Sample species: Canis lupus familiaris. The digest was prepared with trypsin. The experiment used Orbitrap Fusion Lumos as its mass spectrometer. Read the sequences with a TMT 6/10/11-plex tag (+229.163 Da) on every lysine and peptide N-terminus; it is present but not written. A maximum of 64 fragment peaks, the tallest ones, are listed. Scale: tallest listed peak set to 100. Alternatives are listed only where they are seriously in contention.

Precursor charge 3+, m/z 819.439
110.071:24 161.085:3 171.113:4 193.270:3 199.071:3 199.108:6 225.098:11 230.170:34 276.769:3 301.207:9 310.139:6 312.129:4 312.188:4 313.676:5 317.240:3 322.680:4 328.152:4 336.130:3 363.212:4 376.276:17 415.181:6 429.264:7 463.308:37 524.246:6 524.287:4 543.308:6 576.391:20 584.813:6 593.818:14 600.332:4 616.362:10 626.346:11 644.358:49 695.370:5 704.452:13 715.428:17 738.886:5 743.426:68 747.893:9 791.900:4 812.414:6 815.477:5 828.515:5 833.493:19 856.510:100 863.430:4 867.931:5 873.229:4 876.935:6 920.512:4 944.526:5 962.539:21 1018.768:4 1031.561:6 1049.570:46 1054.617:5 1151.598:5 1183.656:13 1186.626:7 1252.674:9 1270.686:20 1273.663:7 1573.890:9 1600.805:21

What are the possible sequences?
AQGGTVLPTESHSEEQLSK, 0.99

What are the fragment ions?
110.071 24 imm H
161.085 3 unknown
171.113 4 internal PT-CO
193.270 3 unknown
199.071 3 unknown
199.108 6 internal PT
225.098 11 internal SH
230.170 34 intact tag
276.769 3 unknown
301.207 9 b1
310.139 6 internal PTE-H2O
312.129 4 internal SHS
312.188 4 unknown
313.676 5 unknown
317.240 3 unknown
322.680 4 unknown
328.152 4 internal PTE
336.130 3 unknown
363.212 4 unknown
376.276 17 y1
415.181 6 internal PTES
429.264 7 b2
463.308 37 y2
524.246 6 unknown
524.287 4 unknown
543.308 6 b4
576.391 20 y3
584.813 6 y8-H2O^2
593.818 14 y8^2
600.332 4 unknown
616.362 10 a5
626.346 11 b5-H2O
644.358 49 b5
695.370 5 b12-H2O^2
704.452 13 y4
715.428 17 a6
738.886 5 b13-H2O^2
743.426 68 b6
747.893 9 b13^2
791.900 4 y12-H2O^2
812.414 6 b14^2
815.477 5 y5-H2O
828.515 5 a7
833.493 19 y5
856.510 100 b7
863.430 4 unknown
867.931 5 b15-H2O^2
873.229 4 unknown
876.935 6 b15^2
920.512 4 unknown
944.526 5 y6-H2O
962.539 21 y6
1018.768 4 unknown
1031.561 6 y7-H2O
1049.570 46 y7
1054.617 5 b9
1151.598 5 unknown
1183.656 13 b10
1186.626 7 y8
1252.674 9 b11-H2O
1270.686 20 b11
1273.663 7 y9
1573.890 9 unknown
1600.805 21 y12

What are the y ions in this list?
y1, y2, y3, y4, y5, y6, y7, y8, y9 and y12.

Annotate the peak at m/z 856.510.
m/z 856.510: b7, the first 7 residues (AQGGTVL), charge 1+.

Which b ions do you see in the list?
b1, b2, b4, b5, b6, b7, b9, b10, b11, b13, b14 and b15.